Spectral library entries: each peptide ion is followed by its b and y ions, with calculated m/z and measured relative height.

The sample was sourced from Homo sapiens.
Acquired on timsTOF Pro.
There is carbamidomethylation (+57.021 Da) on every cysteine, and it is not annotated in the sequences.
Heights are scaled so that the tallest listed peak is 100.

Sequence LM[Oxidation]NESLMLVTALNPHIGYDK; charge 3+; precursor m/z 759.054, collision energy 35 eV
261.127;44 = b2+, 262.140;67 = y2+, 366.687;40 = y6++, 375.170;31 = b3+, 425.203;28 = y3+, 482.225;49 = y4+, 504.212;40 = b4+, 528.777;30 = y9++, 564.296;36 = y10++, 591.244;49 = b5+
595.309;31 = y5+, 614.820;56 = y11++, 664.354;54 = y12++, 704.328;37 = b6+, 720.896;32 = y13++, 732.367;36 = y6+, 786.416;38 = y14++, 829.420;100 = y7+, 835.369;10 = b7+, 842.958;16 = y15++
886.474;40 = y16++, 897.468;24 = b16++, 943.463;41 = y8+, 948.453;40 = b8+, 950.995;23 = y17++, 1008.017;41 = y18++, 1047.521;18 = b9+, 1056.547;4 = y9+, 1127.584;30 = y10+, 1228.632;23 = y11+
1327.700;27 = y12+

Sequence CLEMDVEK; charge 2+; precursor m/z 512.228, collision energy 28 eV
274.122;100 = b2+, 276.155;67 = y2+, 375.224;64 = y3+, 403.165;63 = b3+, 490.251;69 = y4+, 621.291;82 = y5+, 649.232;52 = b5+, 750.334;60 = y6+, 863.418;33 = y7+

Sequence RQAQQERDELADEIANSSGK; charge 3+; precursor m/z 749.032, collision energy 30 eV
378.198;58 = y4+, 449.236;28 = b7++, 492.241;33 = y5+, 506.750;67 = b8++, 563.278;22 = y6+, 571.271;31 = b9++, 663.331;37 = b11++, 720.845;100 = b12++, 752.866;7 = y14++, 785.366;54 = b13++
805.405;26 = y8+, 841.908;31 = b14++, 877.427;27 = b15++, 897.465;7 = b7+, 920.432;32 = y9+, 934.448;32 = b16++, 977.964;27 = b17++, 980.964;34 = y18++, 991.469;24 = y10+, 1021.480;20 = b18++
1044.993;14 = y19++, 1049.991;25 = b19++, 1104.553;24 = y11+

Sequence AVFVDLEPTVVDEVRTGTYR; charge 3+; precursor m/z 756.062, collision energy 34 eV
318.181;100 = b3+, 417.250;45 = b4+, 491.259;14 = y8++, 532.277;62 = b5+, 548.773;42 = y9++, 645.361;21 = b6+, 746.891;68 = y13++, 811.413;25 = y14++, 867.955;57 = y15++, 871.456;22 = b8+
925.468;67 = y16++, 975.002;33 = y17++, 1048.537;69 = y18++

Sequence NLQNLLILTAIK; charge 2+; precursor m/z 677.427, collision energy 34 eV
228.134;35 = b2+, 260.197;16 = y2+, 331.234;27 = y3+, 356.193;90 = b3+, 432.282;23 = y4+, 470.236;50 = b4+, 545.366;82 = y5+, 583.320;56 = b5+, 658.450;76 = y6+, 696.404;33 = b6+
771.534;100 = y7+, 809.488;21 = b7+, 884.618;18 = y8+, 922.572;24 = b8+, 998.661;67 = y9+, 1023.620;23 = b9+, 1126.719;81 = y10+

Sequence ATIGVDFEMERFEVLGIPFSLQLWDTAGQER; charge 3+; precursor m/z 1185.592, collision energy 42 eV
442.266;36 = b5+, 489.242;77 = y4+, 560.279;20 = y5+, 661.326;69 = y6+, 776.353;40 = y7+, 824.410;66 = y14++, 897.940;100 = b16++, 954.482;82 = b17++, 962.433;15 = y8+, 1240.630;23 = b22++
1297.172;84 = b23++